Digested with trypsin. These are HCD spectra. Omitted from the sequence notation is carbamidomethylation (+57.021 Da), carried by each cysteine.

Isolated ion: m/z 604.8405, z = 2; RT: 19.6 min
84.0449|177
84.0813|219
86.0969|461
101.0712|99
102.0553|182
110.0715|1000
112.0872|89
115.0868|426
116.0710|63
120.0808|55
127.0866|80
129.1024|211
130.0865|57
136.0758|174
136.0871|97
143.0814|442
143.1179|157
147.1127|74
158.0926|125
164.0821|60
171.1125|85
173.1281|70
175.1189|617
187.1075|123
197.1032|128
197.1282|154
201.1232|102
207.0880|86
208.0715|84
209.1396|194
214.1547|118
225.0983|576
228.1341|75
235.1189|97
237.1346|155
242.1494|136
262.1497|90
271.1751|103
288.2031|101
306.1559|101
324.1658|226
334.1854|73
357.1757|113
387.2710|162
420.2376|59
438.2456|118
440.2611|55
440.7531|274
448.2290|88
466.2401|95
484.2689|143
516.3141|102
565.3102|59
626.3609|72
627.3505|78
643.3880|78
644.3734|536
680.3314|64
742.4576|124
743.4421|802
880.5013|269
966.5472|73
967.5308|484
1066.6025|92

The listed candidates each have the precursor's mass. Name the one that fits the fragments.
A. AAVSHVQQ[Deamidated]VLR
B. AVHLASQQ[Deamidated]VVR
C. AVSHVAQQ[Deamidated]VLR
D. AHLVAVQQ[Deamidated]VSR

The answer is AAVSHVQQ[Deamidated]VLR, option A.

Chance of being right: 98%
Fragment assignments:
  84.0449 immonium Q-NH3
  86.0969 immonium L/I
  101.0712 immonium Q
  110.0715 immonium H
  112.0872 immonium R-NH3
  115.0868 a2
  143.0814 b2
  143.1179 internal-AV-CO
  158.0926 y1-NH3
  171.1125 internal-AV
  175.1189 y1
  187.1075 internal-VS
  197.1032 internal-SH-CO
  207.0880 internal-SH-H2O
  209.1396 internal-HV-CO
  214.1547 a3
  225.0983 internal-SH
  228.1341 internal-VQ
  237.1346 internal-HV
  242.1494 b3
  271.1751 y2-NH3
  288.2031 y2
  306.1559 internal-VSH-H2O
  324.1658 internal-VSH
  357.1757 internal-VQQ[Deamidated]
  387.2710 y3
  438.2456 a5
  440.7531 y7²⁺
  448.2290 b5-H2O
  466.2401 b5
  484.2689 y8²⁺
  516.3141 y4
  565.3102 b6
  627.3505 y5-NH3
  644.3734 y5
  743.4421 y6
  880.5013 y7
  967.5308 y8
  1066.6025 y9